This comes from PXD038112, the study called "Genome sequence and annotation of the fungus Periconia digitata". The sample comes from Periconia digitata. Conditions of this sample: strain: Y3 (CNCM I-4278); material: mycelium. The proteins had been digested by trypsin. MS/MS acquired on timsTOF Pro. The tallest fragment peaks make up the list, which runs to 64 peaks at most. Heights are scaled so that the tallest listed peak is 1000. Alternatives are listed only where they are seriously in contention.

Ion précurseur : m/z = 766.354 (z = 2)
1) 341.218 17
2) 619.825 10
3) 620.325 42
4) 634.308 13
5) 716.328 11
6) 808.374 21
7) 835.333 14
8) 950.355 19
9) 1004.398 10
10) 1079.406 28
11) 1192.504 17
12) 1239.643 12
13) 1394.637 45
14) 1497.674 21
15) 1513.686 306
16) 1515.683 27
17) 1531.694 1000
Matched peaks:
620.325 → y6
808.374 → y8
1394.637 → y13
Assignment: HPMMQVGMIDGTSK (confidence 60%) / something unlisted (confidence 40%)